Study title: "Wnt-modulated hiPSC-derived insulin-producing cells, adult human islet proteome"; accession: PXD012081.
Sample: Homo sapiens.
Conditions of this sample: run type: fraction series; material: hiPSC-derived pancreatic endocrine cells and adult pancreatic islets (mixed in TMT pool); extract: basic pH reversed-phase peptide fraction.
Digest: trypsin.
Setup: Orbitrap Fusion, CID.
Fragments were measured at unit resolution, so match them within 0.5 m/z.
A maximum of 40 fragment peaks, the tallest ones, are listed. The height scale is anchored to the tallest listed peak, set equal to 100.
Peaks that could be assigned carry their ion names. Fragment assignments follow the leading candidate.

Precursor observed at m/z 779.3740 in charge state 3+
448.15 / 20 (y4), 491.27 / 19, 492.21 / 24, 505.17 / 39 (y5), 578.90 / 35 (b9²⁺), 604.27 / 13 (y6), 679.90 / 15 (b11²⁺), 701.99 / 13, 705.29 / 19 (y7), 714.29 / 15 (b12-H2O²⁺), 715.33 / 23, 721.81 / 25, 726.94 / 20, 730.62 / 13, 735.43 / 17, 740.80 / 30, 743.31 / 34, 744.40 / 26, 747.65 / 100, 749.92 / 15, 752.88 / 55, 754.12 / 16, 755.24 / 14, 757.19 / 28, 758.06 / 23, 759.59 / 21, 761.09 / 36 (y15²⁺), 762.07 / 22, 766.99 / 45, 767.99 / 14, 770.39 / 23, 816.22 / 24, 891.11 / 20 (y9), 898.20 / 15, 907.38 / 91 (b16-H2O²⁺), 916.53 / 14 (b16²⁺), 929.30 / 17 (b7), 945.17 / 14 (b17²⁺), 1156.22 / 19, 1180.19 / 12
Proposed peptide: (tmt)-SEPSGEINIDSSGETVGSGER
Confidence: fairly high, 90%
Runners-up: nothing close
Mods: a TMT 6/10/11-plex tag on the N-terminus | Mass error: +1.0 ppm | Bonds covered: 9 of 20 | Residues the ladder does not order: S1-E6, N8-I9, D10-S11, G13-E14, S18-R21